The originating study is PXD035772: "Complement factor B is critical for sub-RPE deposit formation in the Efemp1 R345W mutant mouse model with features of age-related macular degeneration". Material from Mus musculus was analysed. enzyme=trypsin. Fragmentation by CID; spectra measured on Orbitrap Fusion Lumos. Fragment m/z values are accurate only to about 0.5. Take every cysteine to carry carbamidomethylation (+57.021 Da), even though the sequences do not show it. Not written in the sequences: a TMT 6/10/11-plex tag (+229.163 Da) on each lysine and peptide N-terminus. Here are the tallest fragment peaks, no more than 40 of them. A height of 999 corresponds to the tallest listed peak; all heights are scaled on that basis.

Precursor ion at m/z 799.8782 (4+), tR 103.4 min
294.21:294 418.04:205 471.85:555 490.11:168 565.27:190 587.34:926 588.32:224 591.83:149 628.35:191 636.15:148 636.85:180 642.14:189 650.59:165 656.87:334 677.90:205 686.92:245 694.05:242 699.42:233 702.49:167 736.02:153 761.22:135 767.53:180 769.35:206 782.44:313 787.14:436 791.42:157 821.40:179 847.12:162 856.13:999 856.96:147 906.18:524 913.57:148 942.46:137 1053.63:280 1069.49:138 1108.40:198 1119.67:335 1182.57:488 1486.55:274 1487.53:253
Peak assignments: y2 +NK at 490.11, y3 +P at 587.34, y7 at 942.46, y7++ at 471.85, y11++ at 650.59, y12++ +S at 694.05, y15++ +PNL at 856.13, b4 at 702.49, b7 +TW(kyn)D at 1108.40, b9++ +YT at 686.92, b10 +N at 1486.55, b13++ +PNL at 906.18, y15-H2O++ at 847.12, y3++ or b3++ at 294.21, y3 isotope at 588.32, b10 isotope at 1487.53
Match: NDQDTW(kyn)DYTNPNLSGQGDPGSNPNK
Probability correct: 35%
Measured neutral mass: 3195.484 Da